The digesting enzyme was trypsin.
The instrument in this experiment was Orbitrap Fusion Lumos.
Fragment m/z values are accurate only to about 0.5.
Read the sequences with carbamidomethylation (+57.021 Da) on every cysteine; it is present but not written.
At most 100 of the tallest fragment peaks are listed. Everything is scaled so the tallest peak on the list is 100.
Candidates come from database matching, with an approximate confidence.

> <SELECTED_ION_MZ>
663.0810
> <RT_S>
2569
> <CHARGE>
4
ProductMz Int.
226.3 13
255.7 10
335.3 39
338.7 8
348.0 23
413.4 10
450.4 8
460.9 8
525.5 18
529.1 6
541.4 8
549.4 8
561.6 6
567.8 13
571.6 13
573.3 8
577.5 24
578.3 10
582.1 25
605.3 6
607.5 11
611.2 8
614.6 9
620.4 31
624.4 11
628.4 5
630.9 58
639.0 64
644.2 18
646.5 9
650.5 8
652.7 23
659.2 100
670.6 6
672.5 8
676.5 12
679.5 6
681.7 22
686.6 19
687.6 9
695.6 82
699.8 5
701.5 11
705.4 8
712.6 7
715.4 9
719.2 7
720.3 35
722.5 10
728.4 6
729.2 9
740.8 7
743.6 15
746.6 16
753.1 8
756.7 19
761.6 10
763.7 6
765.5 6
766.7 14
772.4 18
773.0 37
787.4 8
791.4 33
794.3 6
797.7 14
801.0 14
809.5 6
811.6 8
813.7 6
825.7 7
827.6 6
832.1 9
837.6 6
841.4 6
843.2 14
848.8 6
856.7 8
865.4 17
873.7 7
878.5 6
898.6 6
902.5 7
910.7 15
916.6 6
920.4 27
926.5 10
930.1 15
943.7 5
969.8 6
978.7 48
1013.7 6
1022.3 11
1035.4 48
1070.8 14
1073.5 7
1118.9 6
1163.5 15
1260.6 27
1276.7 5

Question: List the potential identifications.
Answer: RGAKPPSPEELNLPKDEAGNVDCR 0.99

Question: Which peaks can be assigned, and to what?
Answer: 255.7 b5++ | 335.3 y2 | 348.0 b7++ | 413.4 b4 | 460.9 b9++ or y8++ | 525.5 b10++ | 549.4 y4 | 577.5 y15+++ or b16+++ | 582.1 b11++ or y10++ | 620.4 y16+++ or b17+++ | 630.9 y11++ | 639.0 b12++ | 644.2 b18+++ | 652.7 y17+++ | 681.7 y18+++ | 695.6 b13++ | 720.3 y6 | 746.6 y20+++ | 791.4 b8 or y7 | 801.0 y14++ | 865.4 y15++ or b16++ | 920.4 y8 | 930.1 b17++ or y16++ | 978.7 y17++ | 1022.3 y18++ | 1035.4 y9 | 1070.8 y19++ | 1163.5 y10 | 1260.6 y11 | 1276.7 b12

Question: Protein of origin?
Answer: Phosphorylase b kinase regulatory subunit (PHKA1, A0ABM5EWK5), residues 742 to 765.

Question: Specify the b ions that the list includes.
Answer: b4, b5, b7, b10, b12, b13 and b18.

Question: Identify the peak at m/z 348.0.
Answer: mz=348.0; ion=b7++; description=the first 7 residues (RGAKPPS), charge 2+